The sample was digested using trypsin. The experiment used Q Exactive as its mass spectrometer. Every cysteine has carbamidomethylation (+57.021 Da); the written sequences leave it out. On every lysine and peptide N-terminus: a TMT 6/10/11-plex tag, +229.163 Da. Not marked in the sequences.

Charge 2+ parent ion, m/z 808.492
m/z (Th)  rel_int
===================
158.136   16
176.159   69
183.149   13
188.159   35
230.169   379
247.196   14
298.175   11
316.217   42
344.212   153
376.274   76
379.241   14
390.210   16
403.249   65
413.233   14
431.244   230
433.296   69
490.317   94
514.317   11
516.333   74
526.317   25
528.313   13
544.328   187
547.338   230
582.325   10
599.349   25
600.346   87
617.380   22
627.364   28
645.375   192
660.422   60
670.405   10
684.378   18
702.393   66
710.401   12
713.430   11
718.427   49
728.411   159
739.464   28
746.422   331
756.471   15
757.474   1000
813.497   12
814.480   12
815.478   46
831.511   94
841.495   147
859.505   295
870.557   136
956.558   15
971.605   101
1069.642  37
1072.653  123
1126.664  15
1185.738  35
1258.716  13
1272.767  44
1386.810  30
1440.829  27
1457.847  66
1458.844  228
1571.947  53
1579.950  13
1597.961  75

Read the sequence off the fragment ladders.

Neutral precursor mass: 1614.969 Da, from m/z 808.492 at charge 2+.

y-ion series, C-terminus onward, starting at 19.018 (water plus a proton):
y1 376.274: +357.256 = K(+229.16)
y2 433.296: +57.022 = G
y3 490.317: +57.021 = G
y4 547.338: +57.021 = G
y5 660.422: +113.084 = L/I
y6 757.474: +97.052 = P
y7 870.557: +113.083 = L/I
y8 971.605: +101.048 = T
y9 1072.653: +101.048 = T
y10 1185.738: +113.085 = L/I
y11 1272.767: +87.029 = S
The last y ion falls 343.21 short of MH+, which corresponds to N with the terminal +229.16

b series, N-terminal residue first, counted from a proton (1.007):
b1 344.212: +343.205 = N with the terminal +229.16
b2 431.244: +87.032 = S
b3 544.328: +113.084 = L/I
b4 645.375: +101.047 = T
b5 746.422: +101.047 = T
b6 859.505: +113.083 = L/I
b7 956.558: +97.053 = P
b8 1069.642: +113.084 = L/I
b9 1126.664: +57.022 = G
Last b ion to MH+ minus water: 471.30 = perhaps K(+229.16) + N (order unknown)

The assignment is NSLTTLPLGGGK, and calculation gives its mass as 1614.971 Da. These steps cannot tell L from I.

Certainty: 0.99
Annotation: 230.169 whole tag; 316.217 a1; 344.212 b1; 376.274 y1; 379.241 y6^2; 403.249 a2; 413.233 b2-H2O; 431.244 b2; 433.296 y2; 490.317 y3; 516.333 a3; 526.317 b3-H2O; 528.313 y9-NH3^2; 544.328 b3; 547.338 y4; 617.380 a4; 627.364 b4-H2O; 645.375 b4; 660.422 y5; 718.427 a5; 728.411 b5-H2O; 746.422 b5; 757.474 y6; 831.511 a6; 841.495 b6-H2O; 859.505 b6; 870.557 y7; 956.558 b7; 971.605 y8; 1069.642 b8; 1072.653 y9; 1126.664 b9; 1185.738 y10; 1272.767 y11